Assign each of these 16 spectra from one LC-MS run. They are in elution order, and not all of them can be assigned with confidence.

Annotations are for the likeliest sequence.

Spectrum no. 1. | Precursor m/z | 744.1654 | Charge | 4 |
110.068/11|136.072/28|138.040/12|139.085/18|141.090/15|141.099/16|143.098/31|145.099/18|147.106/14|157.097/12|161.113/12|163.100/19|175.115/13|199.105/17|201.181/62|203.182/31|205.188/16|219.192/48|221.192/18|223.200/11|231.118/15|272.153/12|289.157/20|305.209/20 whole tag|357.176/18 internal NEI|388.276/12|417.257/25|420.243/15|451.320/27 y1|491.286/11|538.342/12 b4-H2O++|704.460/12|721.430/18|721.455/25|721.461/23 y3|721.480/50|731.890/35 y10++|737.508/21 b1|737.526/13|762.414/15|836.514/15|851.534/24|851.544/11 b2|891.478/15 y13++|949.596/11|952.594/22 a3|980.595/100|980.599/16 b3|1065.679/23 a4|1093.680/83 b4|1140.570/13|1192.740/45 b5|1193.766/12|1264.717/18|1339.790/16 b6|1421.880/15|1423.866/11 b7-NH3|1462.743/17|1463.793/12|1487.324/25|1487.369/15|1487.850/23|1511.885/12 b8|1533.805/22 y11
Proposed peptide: [iTRAQ8plex]-K[iTRAQ8plex]NEIVFTAPTGEEIN[Deamidated]NRK[iTRAQ8plex] [0.85]

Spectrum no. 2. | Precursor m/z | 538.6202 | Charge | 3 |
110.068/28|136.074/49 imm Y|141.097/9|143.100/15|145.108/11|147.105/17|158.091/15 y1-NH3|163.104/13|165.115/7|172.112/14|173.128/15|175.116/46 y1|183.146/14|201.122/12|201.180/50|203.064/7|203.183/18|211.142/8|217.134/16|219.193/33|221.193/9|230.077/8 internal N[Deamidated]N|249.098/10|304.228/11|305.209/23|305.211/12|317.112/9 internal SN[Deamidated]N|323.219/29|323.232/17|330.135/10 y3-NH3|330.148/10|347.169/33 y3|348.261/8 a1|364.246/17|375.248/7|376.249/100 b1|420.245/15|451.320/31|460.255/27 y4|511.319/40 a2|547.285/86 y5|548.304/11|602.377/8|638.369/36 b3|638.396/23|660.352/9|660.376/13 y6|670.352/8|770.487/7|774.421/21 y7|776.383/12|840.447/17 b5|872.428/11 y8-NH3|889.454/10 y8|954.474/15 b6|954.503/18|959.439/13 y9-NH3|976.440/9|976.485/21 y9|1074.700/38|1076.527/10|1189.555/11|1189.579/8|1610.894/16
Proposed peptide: [iTRAQ8plex]-AYVSN[Deamidated]NLSLGDR [0.98]

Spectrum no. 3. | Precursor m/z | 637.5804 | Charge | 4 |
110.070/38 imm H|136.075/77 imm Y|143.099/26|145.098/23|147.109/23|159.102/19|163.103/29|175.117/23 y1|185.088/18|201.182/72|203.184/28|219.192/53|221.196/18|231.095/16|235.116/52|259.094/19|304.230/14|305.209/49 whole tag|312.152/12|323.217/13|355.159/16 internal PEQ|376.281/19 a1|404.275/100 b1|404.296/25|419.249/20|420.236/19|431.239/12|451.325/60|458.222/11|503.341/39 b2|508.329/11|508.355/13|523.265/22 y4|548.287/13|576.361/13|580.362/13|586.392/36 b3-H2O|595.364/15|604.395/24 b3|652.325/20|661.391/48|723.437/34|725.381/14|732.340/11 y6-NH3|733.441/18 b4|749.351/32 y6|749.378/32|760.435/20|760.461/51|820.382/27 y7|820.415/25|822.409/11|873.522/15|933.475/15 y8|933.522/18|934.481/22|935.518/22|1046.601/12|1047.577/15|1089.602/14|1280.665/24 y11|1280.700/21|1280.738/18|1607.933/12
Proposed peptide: [iTRAQ8plex]-VVTEADGYQPHLIAPEQGYR [0.95]

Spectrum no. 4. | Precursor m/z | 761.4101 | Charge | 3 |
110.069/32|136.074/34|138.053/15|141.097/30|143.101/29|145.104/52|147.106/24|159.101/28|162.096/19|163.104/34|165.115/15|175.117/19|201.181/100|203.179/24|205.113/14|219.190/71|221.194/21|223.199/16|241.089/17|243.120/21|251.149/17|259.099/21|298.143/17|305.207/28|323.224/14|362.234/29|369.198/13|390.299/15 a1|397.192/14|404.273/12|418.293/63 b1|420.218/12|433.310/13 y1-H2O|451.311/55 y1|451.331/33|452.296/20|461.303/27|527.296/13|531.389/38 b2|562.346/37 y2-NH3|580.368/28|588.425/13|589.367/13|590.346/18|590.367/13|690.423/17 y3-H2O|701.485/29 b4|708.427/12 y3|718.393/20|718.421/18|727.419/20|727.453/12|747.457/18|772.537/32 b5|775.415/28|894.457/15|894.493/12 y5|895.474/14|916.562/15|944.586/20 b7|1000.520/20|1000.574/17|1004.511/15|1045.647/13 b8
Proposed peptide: [iTRAQ8plex]-LIGLAGDTN[Deamidated]VQGEEQK[iTRAQ8plex] selected as M+1 [0.60]; [iTRAQ8plex]-LIGLAGDTNVQ[Deamidated]GEEQK[iTRAQ8plex] selected as M+1 [0.15]; [iTRAQ8plex]-LIGLAGDTN[Deamidated]VQ[Deamidated]GEEQK[iTRAQ8plex] [0.10]

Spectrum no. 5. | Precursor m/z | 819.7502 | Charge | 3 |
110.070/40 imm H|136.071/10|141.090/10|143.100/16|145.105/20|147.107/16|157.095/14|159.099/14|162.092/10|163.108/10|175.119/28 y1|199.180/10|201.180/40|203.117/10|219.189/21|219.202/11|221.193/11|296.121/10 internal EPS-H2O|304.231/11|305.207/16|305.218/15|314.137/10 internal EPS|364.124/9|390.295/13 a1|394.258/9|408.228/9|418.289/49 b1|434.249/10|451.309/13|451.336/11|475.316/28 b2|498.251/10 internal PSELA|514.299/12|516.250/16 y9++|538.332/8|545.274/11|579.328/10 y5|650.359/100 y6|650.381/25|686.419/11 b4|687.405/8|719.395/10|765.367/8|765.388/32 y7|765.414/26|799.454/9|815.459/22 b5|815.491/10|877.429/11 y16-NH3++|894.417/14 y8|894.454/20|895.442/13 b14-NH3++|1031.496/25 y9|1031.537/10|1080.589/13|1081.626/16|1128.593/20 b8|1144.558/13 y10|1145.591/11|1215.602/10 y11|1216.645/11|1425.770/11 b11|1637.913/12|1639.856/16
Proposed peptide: [iTRAQ8plex]-IGPNEPSELAIHEN[Deamidated]AYGLAR selected as M+1 [0.90]

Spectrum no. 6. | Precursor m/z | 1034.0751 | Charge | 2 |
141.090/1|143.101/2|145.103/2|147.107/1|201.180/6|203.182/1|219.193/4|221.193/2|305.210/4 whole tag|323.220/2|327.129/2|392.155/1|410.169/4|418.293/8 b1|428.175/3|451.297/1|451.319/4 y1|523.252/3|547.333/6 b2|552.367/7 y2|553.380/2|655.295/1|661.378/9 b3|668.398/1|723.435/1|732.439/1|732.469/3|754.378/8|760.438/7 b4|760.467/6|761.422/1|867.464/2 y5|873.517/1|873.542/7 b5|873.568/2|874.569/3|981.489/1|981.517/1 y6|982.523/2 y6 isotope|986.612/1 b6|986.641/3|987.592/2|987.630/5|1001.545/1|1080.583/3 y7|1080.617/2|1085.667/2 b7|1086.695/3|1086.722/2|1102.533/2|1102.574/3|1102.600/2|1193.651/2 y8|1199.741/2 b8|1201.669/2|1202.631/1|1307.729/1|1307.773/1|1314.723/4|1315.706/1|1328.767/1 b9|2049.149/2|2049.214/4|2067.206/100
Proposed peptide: [iTRAQ8plex]-LENVLIVNEADTK[iTRAQ8plex] selected as M+1 [0.90]

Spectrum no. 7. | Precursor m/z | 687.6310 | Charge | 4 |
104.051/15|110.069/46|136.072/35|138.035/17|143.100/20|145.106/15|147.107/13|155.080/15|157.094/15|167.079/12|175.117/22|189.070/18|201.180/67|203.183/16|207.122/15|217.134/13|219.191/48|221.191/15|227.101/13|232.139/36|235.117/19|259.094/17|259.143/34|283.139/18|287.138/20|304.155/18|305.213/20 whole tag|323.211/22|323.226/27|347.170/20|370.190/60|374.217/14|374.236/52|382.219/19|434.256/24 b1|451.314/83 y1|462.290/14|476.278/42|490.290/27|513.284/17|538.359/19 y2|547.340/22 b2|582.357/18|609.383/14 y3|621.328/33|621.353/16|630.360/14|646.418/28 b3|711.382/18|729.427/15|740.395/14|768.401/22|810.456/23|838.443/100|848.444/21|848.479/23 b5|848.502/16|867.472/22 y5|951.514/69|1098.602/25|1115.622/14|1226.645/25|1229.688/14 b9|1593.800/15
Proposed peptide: [iTRAQ8plex]-ELVN[Deamidated]SPANVLTPGVLAEEASK[iTRAQ8plex] [0.65]; [iTRAQ8plex]-ELVNSPANVLTPGVLAEEASK[iTRAQ8plex] selected as M+1 [0.10]; [iTRAQ8plex]-ELVNSPAN[Deamidated]VLTPGVLAEEASK[iTRAQ8plex] [0.10]

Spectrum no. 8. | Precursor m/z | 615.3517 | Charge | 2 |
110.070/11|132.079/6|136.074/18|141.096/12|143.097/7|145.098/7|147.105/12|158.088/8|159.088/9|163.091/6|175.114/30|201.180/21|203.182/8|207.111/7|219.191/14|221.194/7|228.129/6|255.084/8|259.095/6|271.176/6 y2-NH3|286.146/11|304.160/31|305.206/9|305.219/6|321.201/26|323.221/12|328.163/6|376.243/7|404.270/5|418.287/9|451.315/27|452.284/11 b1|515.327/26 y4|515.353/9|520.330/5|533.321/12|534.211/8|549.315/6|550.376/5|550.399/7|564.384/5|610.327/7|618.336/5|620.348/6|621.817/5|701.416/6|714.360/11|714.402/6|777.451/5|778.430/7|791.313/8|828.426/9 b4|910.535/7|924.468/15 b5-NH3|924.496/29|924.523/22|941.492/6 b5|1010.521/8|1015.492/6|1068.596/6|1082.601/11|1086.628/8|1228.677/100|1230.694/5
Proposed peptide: [iTRAQ8plex]-FFDNILR selected as M+1 [0.65]

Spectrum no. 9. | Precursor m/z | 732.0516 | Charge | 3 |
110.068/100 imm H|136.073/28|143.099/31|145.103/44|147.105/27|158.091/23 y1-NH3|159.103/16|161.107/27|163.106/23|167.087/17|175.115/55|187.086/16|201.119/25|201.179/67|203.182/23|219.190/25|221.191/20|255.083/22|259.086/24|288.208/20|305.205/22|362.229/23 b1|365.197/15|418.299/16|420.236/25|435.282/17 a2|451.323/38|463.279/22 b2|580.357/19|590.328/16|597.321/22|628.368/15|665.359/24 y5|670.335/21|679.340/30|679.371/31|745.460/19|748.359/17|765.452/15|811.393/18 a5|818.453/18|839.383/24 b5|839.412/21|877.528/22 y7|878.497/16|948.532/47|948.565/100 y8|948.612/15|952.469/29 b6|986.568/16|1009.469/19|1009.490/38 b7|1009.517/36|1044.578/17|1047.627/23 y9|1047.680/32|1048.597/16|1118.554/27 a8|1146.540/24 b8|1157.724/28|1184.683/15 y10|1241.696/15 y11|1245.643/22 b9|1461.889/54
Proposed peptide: [iTRAQ8plex]-GTTDC[Carbamidomethyl]LGHVALVTELFR selected as M+1 [0.99]

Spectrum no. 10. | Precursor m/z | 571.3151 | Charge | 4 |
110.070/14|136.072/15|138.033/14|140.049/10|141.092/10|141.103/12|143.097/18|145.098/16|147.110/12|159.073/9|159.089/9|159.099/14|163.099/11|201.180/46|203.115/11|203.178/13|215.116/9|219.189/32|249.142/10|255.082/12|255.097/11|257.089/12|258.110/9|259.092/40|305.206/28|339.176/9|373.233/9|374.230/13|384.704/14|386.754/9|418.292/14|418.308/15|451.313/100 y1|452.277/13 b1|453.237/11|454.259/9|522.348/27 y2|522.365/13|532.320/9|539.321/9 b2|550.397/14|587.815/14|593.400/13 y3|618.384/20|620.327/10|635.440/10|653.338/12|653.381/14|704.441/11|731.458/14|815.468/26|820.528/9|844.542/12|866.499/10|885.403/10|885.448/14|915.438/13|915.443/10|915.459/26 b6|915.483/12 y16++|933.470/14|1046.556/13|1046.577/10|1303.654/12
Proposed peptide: [iTRAQ8plex]-FSGGFDISAFGGIQAAK[iTRAQ8plex] selected as M+1 [0.65]

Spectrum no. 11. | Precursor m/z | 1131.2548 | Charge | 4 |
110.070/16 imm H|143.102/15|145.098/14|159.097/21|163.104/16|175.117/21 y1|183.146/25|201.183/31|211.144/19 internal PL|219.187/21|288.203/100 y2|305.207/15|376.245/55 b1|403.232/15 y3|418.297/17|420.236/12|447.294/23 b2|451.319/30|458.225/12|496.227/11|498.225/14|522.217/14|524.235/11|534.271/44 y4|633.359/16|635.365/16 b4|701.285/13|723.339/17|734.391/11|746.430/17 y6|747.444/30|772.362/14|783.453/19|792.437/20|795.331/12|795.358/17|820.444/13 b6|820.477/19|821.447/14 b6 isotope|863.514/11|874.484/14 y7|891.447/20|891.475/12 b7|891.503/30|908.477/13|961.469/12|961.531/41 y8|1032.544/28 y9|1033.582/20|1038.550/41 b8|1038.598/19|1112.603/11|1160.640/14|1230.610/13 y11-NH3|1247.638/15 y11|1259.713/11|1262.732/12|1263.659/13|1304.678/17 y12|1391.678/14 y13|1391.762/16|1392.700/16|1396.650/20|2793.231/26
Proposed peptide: [iTRAQ8plex]-AATSGQAFPQ[Deamidated]C[Carbamidomethyl]VFDHWDM[Oxidation]MSSDPLESGSQASQLVMDIR selected as M+1 [0.85]

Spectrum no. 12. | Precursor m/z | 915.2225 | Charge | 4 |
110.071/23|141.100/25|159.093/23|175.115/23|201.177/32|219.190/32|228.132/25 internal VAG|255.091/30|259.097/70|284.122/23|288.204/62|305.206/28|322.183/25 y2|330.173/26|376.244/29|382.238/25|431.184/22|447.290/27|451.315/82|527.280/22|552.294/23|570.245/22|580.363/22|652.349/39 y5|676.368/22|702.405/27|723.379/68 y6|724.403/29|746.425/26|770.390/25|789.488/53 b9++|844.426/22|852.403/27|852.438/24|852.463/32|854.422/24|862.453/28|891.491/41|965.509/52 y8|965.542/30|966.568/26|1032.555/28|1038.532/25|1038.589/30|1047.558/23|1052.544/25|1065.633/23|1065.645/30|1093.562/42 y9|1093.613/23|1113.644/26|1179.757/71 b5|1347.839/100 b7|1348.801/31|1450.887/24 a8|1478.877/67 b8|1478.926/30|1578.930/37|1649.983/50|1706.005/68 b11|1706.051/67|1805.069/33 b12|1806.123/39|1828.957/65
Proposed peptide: [iTRAQ8plex]-K[iTRAQ8plex]LESLPAMVAGVLSN[Deamidated]DNSQQLEATTQFR selected as M+1 [0.30]; [iTRAQ8plex]-K[iTRAQ8plex]LESLPAMVAGVLSNDN[Deamidated]SQQLEATTQFR selected as M+1 [0.20]; [iTRAQ8plex]-K[iTRAQ8plex]LESLPAMVAGVLSN[Deamidated]DN[Deamidated]SQQLEATTQFR [0.15]; [iTRAQ8plex]-K[iTRAQ8plex]LESLPAMVAGVLSN[Deamidated]DNSQ[Deamidated]QLEATTQFR [0.10]

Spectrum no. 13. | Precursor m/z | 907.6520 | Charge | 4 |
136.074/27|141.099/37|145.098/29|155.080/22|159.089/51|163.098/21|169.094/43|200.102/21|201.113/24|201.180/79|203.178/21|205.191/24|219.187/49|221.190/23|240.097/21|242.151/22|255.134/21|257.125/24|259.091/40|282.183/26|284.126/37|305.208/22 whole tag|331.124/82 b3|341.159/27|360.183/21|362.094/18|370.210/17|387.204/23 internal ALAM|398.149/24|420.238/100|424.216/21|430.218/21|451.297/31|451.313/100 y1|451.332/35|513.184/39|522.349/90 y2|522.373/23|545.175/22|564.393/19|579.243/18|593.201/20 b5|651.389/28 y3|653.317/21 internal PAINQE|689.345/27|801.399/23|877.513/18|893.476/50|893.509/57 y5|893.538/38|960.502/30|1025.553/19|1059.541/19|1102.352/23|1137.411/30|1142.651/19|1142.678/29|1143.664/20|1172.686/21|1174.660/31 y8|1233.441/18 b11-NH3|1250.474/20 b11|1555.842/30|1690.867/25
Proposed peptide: TNDMMDDENALLQQALAMSMDDPAINQEAK[iTRAQ8plex] [0.90]

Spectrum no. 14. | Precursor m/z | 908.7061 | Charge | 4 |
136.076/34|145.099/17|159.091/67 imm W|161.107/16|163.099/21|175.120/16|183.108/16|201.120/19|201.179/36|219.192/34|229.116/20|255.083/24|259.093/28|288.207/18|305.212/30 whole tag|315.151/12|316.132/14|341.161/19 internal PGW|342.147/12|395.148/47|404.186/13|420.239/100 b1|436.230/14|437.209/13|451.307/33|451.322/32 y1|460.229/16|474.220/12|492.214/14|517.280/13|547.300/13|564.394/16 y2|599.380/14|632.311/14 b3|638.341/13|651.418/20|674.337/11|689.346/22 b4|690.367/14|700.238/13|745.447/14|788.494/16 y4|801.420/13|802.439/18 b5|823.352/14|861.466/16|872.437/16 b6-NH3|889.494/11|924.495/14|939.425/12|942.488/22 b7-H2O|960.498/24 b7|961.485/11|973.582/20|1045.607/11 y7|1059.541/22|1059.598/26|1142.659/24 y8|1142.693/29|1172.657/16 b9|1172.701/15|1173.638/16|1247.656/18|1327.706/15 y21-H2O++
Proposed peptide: [iTRAQ8plex]-DPN[Deamidated]GISAVIPGWFSEISPMWPGEAHSLK[iTRAQ8plex] [0.85]

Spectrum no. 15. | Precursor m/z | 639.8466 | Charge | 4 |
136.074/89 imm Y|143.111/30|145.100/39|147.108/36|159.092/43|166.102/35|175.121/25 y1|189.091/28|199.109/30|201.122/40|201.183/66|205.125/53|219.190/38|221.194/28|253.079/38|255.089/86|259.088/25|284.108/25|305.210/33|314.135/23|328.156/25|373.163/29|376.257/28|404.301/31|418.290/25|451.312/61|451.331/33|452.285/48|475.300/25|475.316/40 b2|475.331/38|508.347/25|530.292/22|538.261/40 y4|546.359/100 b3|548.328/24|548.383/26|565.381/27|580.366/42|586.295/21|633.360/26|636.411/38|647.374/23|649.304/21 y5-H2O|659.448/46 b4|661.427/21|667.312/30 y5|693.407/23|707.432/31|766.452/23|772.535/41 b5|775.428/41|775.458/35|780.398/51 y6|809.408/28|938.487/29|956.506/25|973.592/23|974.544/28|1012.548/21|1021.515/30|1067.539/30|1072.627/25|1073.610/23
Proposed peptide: [iTRAQ8plex]-VAAILPESALYTQLLEFESR selected as M+2 [0.80]; [iTRAQ8plex]-VAAILPESALYTQ[Deamidated]LLEFESR selected as M+1 [0.10]

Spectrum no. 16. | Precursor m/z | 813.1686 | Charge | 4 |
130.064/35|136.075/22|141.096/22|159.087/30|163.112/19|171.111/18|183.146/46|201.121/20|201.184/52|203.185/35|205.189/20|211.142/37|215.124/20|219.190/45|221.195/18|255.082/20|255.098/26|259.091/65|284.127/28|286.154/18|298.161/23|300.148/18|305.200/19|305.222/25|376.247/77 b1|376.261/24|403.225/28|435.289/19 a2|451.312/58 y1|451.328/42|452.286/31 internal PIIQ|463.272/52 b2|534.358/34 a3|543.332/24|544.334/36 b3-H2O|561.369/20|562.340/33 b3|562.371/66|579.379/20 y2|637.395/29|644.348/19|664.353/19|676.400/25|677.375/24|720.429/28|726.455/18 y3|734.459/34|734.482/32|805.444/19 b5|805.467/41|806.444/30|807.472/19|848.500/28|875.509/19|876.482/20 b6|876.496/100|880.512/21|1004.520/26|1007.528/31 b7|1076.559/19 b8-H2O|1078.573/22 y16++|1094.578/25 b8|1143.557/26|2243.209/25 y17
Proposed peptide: [iTRAQ8plex]-ASVWGAMSPIIQEVALNVDSEFQK[iTRAQ8plex] and a sodium ion in place of a proton (+21.982 Da), position not fixed by the fragments [0.40]

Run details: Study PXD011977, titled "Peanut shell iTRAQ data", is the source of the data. The material is from Arachis hypogaea. Sample conditions: run type: fraction series; material: shell; extract: high-pH reversed-phase peptide fraction; itraq channels: mixed treatment conditions. The digestion used trypsin. Run on TripleTOF 5600.